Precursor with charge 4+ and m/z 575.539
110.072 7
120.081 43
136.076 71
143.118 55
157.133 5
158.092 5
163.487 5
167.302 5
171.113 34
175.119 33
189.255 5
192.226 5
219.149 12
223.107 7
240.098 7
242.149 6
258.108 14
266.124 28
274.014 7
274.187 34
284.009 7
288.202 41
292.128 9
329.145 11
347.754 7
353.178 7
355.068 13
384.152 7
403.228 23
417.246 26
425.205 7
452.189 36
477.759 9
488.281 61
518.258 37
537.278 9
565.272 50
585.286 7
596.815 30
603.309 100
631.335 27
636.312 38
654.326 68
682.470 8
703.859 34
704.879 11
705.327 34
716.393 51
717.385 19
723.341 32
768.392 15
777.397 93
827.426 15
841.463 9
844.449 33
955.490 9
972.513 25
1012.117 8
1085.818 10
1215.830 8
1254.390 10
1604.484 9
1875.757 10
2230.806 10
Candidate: HQADIASYQEAIQQLDAELR (0.99)
Chemical formula: C98H155N29O35
Cleavages seen: 13 of 19
Organism: Homo sapiens
Order not fixed by the main ion series: H1-Q2, A3-D4, Y8-I12
Peak identities: 603.309 is y5, 136.076 is imm Y, 488.281 is y4, 716.393 is y6, 565.272 is b5, 288.202 is y2, 636.312 is b6, 452.189 is b4, 705.327 is b7-H2O, 175.119 is y1, 844.449 is y7, 723.341 is b7, 266.124 is b2, 417.246 is y3, 972.513 is y8, 827.426 is y7-NH3, 258.108 is internal-QE, 329.145 is internal-QEA, 537.278 is a5, 477.759 is y8-H2O²⁺, 292.128 is internal-YQ, 955.490 is y8-NH3, 110.072 is imm H, 240.098 is internal-QE-H2O, 242.149 is internal-IQ, 158.092 is y1-NH3

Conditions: The sample was taken from Homo sapiens. Proteolysis: trypsin. Precursor fragmentation: HCD.